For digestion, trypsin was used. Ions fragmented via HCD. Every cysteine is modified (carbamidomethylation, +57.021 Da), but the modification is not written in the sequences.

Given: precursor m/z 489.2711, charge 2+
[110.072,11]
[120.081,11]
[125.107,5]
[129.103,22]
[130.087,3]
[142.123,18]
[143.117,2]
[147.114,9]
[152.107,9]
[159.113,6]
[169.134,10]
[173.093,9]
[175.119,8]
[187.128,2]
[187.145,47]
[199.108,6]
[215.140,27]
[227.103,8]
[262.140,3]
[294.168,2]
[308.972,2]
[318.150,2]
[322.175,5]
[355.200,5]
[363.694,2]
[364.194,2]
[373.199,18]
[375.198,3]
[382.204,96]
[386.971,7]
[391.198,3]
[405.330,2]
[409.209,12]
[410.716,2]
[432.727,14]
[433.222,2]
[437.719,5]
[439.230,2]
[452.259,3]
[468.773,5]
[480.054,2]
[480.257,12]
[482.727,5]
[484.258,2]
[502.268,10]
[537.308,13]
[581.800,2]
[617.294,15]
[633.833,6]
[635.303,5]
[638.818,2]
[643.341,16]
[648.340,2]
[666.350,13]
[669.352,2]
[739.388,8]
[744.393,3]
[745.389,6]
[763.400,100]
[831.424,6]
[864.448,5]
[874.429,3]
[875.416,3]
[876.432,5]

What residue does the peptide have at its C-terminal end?
Lysine, written K.

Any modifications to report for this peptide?
No, none to report.

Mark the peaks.
147.114 y1 | 262.140 y2 | 409.209 y3 | 537.308 y4 | 666.350 y5 | 763.400 y6 | 382.204 y6++ | 864.448 y7 | 432.727 y7++ | 215.140 b2 | 831.424 b7 | 129.103 y1-H2O | 130.087 y1-NH3 | 391.198 y3-H2O | 648.340 y5-H2O | 745.389 y6-H2O | 373.199 y6-H2O++ | 187.145 a2 | 480.257 p-H2O++ | 199.108 internal TP | 227.103 internal PE | 355.200 internal PEK | 502.268 internal PEKF | 617.294 internal PEKFD | 120.081 immonium F

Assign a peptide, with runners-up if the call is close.
LTPEKFDK, probability 99%

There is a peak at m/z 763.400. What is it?
That peak, m/z 763.400, is y6: the last 6 residues (PEKFDK), charge 1+.

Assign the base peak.
m/z 763.400 represents y6, namely the last 6 residues (PEKFDK), charge 1+.